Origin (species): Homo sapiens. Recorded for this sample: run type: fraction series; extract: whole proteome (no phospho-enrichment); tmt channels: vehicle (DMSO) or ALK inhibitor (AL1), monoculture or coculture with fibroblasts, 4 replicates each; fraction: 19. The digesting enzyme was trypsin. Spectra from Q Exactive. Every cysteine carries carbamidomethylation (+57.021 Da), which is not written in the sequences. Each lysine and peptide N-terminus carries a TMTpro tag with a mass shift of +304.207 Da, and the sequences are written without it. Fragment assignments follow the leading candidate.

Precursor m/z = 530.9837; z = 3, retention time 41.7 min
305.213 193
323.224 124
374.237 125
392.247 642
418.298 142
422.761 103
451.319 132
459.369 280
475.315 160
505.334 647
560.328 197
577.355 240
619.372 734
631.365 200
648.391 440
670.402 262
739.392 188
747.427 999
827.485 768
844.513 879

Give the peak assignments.
  577.355 y4
  648.391 y5
  374.237 y6^2
  844.513 y7
  422.761 y7^2
  392.247 b1
  505.334 b2
  619.372 b3
  747.427 b4
  560.328 y4-NH3
  631.365 y5-NH3
  827.485 y7-NH3
  670.402 int(PVAFVR)
  305.213 intact tag

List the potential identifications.
SINQPVAFVRR (firm)

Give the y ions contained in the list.
y4, y5, y6 and y7.

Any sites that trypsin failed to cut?
The missed-cleavage count is 1, with no cut after R10.

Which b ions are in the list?
b1, b2, b3 and b4.